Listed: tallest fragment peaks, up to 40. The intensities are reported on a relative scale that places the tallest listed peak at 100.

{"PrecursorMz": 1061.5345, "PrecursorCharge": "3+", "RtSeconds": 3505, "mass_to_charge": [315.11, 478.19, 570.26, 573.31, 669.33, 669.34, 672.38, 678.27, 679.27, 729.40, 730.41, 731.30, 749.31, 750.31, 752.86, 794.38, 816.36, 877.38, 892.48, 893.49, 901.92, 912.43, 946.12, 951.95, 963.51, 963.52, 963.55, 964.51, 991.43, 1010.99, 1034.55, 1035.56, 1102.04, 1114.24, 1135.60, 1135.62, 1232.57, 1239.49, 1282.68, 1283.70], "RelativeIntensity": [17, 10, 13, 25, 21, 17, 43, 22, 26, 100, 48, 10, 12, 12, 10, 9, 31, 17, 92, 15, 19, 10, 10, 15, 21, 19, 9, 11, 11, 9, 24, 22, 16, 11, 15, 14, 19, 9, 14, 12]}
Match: GAWYEAAQNAGIGVNEVAVFTAAYGVVEVAR [confident]
Formula: C144H216N38O44; Calculated mass: 3181.5833 Da; Explained intensity: 67%; Protein: Chloroplast light-harvesting complex I protein (Lhca5, A8HPC6); Precursor neutral mass: 3181.582 Da; Order not shown by the fragments: G1-W3, E5-A6, A10-I12, G13-E16, V17-A18, V27-R31
Fragment matches: 315.11 = b3, 478.19 = b4, 573.31 = y5, 672.38 = y6, 678.27 = b6, 729.40 = y7, 730.41 = y7 13C, 749.31 = b7, 816.36 = b16^2, 877.38 = b8, 892.48 = y8, 893.49 = y8 13C, 901.92 = b18^2, 963.51 = y9, 991.43 = b9, 1034.55 = y10, 1135.60 = y11, 1232.57 = b12, 1282.68 = y12, 1283.70 = y12 13C

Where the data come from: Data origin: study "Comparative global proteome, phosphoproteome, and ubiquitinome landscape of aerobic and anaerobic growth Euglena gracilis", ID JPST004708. Organism: Euglena gracilis. Sample conditions: strain: NIES-48; material: cells; treatment: anaerobic (sealed, dark, no shaking, 2 days); medium: nitrogen-free modified Cramer-Myers medium pH 3.5; extract: K-epsilon-GG ubiquitin remnant peptide enrichment; method: timsTOF HT, 60 min gradient, DDA. The digesting enzyme was trypsin. MS2 resolution: low (0.5 m/z tolerance).